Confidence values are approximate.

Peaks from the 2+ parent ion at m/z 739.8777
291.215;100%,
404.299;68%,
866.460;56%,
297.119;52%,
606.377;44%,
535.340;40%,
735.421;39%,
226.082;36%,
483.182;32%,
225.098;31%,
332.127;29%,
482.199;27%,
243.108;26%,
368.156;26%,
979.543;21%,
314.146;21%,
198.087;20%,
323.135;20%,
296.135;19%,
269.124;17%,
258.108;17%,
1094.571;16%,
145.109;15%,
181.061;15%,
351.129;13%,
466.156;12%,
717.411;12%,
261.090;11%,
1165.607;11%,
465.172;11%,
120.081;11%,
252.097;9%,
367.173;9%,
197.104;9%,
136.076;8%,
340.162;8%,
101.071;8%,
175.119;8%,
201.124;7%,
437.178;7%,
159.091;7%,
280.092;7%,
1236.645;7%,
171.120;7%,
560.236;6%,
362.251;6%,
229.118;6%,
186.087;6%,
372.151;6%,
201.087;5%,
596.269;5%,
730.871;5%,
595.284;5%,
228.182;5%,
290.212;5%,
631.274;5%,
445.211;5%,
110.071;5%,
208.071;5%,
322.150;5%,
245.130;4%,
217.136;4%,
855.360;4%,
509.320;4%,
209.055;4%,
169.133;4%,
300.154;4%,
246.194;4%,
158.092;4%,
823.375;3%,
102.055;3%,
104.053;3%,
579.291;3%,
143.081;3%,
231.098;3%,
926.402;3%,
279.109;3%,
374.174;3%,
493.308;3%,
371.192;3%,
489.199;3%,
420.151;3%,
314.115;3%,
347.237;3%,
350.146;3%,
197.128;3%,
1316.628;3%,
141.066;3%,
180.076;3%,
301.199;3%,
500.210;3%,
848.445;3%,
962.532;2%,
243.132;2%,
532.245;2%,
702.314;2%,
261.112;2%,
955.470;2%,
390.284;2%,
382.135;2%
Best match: QNAADIMEAMLK(itraq4)
Reliability: almost certain
Mods: an iTRAQ 4-plex tag on K12
Error: +1.2 ppm
Bonds covered: 10 of 11
Precursor neutral mass: 1477.741 Da
What each peak is: 291.215 y1 | 404.299 y2 | 866.460 y6 | 297.119 b3-17 | 606.377 y4 | 535.340 y3 | 735.421 y5 | 226.082 b2-17 | 483.182 b5-17 | 225.098 b2-18 | 332.127 internal MEA | 482.199 b5-18 | 243.108 b2 | 368.156 b4-17 | 979.543 y7 | 314.146 b3 | 296.135 b3-18 | 258.108 internal AAD | 1094.571 y8 | 145.109 intact tag | 717.411 y5-18 | 261.090 internal ME | 1165.607 y9 | 367.173 b4-18 | 101.071 a1 | 201.124 internal DI-28 | 1236.645 y10 | 229.118 internal DI | 186.087 internal NA | 372.151 internal NAAD | 201.087 internal EA | 596.269 b6-17 | 730.871 parent-18(2+) | 595.284 b6-18 | 445.211 internal IMEA | 245.130 internal IM | 217.136 internal IM-28 | 855.360 b8-18 | 300.154 internal ADI | 158.092 internal NA-28 | 102.055 immonium E | 104.053 immonium M | 143.081 internal AA | 926.402 b9-18 | 374.174 internal IME | 371.192 internal AADI | 489.199 internal DIME | 314.115 internal MEA-18 | 500.210 b5 | 848.445 y6-18

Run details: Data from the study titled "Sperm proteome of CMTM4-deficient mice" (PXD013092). Origin (species): Mus musculus. The sample was digested using trypsin. Note that the instrument was Q Exactive.